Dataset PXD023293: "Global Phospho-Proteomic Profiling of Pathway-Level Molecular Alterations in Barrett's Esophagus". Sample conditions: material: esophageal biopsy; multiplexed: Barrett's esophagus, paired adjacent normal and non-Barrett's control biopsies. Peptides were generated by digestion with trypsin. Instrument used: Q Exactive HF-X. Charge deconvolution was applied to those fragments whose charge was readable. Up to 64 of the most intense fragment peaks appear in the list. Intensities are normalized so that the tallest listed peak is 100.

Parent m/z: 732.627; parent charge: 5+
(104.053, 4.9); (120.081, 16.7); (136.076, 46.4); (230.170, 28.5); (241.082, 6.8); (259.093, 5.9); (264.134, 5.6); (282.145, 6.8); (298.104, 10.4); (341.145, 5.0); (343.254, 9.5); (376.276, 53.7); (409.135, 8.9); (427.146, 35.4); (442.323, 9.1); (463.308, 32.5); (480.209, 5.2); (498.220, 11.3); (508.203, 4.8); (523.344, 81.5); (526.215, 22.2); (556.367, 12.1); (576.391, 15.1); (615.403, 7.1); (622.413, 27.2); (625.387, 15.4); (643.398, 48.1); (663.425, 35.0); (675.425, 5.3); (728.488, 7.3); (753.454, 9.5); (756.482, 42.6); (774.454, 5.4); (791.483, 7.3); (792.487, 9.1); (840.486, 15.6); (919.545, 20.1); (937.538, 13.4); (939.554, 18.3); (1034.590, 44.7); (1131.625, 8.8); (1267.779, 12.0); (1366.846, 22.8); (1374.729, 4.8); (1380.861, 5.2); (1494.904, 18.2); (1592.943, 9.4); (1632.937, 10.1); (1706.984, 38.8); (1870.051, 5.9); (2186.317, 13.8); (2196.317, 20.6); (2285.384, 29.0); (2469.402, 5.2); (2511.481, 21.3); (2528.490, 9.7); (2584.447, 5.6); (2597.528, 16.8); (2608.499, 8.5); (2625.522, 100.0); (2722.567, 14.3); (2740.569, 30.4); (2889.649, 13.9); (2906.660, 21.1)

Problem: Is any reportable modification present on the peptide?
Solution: Yes, this peptide has a TMT 6/10/11-plex tag on the N-terminus, a TMT 6/10/11-plex tag on K11, a TMT 6/10/11-plex tag on K14 and a TMT 6/10/11-plex tag on K25.

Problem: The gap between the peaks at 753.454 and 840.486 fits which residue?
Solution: Peak-to-peak difference 87.032; matches serine (S), residue mass 87.032.

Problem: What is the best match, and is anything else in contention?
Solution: (tmt)-LVNSLYPDGSK(tmt)PVK(tmt)VPENPPSMVFK(tmt)
Reliability: very high, 99%

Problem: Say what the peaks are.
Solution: y1 (376.276), y2 (523.344), y3 (622.413), y4 (753.454), y5 (840.486), y6 (937.538), y7 (1034.590), y10 (1374.729), y17 (2528.490), y19 (2740.569), b1 (343.254), b2 (442.323), b3 (556.367), b4 (643.398), b5 (756.482), b6 (919.545), b8 (1131.625), b11 (1632.937), b14 (2186.317), b15 (2285.384), b17 (2511.481), b18 (2625.522), b19 (2722.567), b21 (2906.660), b4-H2O (625.387), b18-NH3 (2608.499), b21-NH3 (2889.649), a4 (615.403), a5 (728.488), a18 (2597.528), internal PPS-H2O (264.134), internal PPS (282.145), internal PEN (341.145), imm. M (104.053), imm. F (120.081), imm. Y (136.076), intact tag (230.170)

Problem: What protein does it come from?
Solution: Transgelin (TAGLN, Q01995), residues 65 to 89.